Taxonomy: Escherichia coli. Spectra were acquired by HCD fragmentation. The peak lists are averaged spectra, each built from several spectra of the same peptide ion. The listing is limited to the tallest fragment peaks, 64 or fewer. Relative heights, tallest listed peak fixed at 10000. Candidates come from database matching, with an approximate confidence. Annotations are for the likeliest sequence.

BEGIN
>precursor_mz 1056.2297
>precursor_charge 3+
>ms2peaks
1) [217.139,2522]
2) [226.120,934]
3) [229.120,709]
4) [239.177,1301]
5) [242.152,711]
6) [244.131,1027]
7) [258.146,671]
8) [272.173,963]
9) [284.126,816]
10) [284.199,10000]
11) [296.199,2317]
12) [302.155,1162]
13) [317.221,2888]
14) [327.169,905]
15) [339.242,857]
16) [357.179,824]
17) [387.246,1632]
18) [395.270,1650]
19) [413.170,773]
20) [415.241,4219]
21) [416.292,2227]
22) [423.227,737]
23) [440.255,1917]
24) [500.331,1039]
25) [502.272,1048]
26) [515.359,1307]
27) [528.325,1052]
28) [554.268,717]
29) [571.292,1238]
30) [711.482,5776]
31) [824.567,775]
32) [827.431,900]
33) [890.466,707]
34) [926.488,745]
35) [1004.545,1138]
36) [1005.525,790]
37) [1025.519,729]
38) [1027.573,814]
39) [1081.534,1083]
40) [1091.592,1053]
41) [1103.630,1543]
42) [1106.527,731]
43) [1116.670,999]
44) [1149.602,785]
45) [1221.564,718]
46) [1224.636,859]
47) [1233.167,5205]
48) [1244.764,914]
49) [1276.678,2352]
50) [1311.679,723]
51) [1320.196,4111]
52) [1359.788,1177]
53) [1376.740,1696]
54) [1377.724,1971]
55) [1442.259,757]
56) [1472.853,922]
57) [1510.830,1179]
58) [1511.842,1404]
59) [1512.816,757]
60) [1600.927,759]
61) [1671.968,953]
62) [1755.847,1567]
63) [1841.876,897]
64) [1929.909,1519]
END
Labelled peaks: y3 +IGK at 317.221, y4 +V at 416.292, y5 +V at 515.359, y7 +PV at 711.482, y8 +I at 824.567, y10 +YE at 1116.670, y11 +K at 1244.764, y12 +D at 1359.788, y14 +QL at 1600.927, y15 +A at 1671.968, y19(2+) at 1091.592, y22(2+) +PAD at 1233.167, y23(2+) +S at 1276.678, y24(2+) +S at 1320.196, y25(2+) +L at 1376.740, y26(2+) +M at 1442.259, b3 +GII at 284.199, b4 +M at 415.241, b5 +L at 528.325, y22-NH3(2+) at 1224.636, y24-NH3(2+) at 1311.679, a4 at 387.246, a5 at 500.331, int. LD at 229.120, int. QL at 242.152, int. DK at 244.131, int. PAD at 284.126, int. PVV at 296.199, int. QLD at 357.179, int. PVVV at 395.270, int. PADE at 413.170
Peptide call: GIIMLSSPADESFFAQLDKYEIPVVVIGK (almost certain, 99%)
Mods: none; Chemical formula: C147H232N32O43S; Theoretical neutral mass: 3165.6672 Da; Intensity explained: 63%; Backbone bonds with an ion: 16 of 28; Order taken from the database: G1-I3, P8-D10, E11-F14, Q16-L17, Y20-E21, P23-V24, I27-K29